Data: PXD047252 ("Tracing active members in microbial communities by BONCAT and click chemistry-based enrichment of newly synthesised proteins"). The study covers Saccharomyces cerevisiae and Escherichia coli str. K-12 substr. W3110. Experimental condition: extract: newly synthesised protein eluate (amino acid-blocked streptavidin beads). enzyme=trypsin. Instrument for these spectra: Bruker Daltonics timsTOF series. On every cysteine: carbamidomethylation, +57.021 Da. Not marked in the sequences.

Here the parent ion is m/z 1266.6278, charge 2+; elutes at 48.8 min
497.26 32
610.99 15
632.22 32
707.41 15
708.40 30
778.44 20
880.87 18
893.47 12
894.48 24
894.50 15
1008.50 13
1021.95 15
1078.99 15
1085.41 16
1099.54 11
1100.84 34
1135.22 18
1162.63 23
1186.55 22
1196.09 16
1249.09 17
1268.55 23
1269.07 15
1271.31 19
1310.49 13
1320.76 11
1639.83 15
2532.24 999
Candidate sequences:
1) AAPVTGPLADDPIQETITFDDFAK [0.90]
Modified residues: none; Bonds covered: 6 of 23; Source protein: Methionine--tRNA ligase (metG, Q8X7E7); Precursor neutral mass: 2531.241 Da; Specificity: one end was not made by the enzyme; Order not shown by the fragments: A1-G6, P7-L8, P12-Q14, E15-K24
Fragment matches:
ion	m/z
b_6	497.26
b_8	707.41
b_9	778.44
b_10	893.47
b_11	1008.50
y_10	1186.55
precursor	2532.24